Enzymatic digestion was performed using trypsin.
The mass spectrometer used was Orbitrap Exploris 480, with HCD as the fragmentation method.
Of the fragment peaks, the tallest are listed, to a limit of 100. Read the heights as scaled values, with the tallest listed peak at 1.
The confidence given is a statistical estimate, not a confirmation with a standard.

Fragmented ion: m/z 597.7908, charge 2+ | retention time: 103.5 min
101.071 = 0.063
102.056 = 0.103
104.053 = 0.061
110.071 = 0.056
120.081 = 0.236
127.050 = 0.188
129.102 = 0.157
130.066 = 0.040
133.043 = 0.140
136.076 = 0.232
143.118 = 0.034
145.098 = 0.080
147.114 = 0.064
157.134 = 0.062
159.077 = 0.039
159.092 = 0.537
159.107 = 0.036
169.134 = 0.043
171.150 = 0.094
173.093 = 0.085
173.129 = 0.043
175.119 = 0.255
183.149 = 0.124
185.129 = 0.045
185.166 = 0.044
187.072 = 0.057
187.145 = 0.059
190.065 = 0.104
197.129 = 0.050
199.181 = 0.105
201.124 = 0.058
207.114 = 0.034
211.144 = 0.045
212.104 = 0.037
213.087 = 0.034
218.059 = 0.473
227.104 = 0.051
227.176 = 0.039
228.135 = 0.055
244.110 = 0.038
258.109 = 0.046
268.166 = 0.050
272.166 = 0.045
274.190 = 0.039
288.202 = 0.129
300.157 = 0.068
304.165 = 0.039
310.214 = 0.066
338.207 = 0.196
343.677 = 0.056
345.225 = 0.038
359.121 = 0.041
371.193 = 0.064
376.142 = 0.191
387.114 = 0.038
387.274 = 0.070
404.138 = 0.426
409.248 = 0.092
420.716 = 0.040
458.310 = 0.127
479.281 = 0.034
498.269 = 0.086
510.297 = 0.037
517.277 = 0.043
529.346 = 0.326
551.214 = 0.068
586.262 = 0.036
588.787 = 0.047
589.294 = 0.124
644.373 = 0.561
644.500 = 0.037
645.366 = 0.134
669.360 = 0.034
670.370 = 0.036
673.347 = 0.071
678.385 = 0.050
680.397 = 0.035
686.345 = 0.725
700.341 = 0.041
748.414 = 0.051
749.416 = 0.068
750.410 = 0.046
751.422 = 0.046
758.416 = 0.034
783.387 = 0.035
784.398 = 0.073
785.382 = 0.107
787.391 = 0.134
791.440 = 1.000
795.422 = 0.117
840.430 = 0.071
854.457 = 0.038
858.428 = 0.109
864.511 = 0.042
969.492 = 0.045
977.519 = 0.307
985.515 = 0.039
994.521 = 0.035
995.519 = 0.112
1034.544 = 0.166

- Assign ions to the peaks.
  120.081: imm. F | 133.043: a1 | 157.134: internal-AL-CO | 159.077: internal-DA-CO | 159.092: imm. W | 175.119: y1 | 185.129: internal-AL | 187.072: internal-DA | 190.065: a2 | 218.059: b2 | 244.110: internal-GW | 258.109: internal-DAA | 274.190: y2 | 371.193: internal-DAAL | 376.142: a3 | 387.274: y3 | 404.138: b3 | 458.310: y4 | 529.346: y5 | 551.214: b4 | 588.787: p-H2O++ | 644.373: y6 | 791.440: y7 | 977.519: y8 | 1034.544: y9

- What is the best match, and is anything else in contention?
  C(+57.02)GWFDAALVR
Assignment confidence: 0.99
Could also be: n/a

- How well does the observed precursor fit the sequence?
  The deviation from the calculated m/z of 597.7899 is +1.6 ppm.

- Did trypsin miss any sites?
  None present.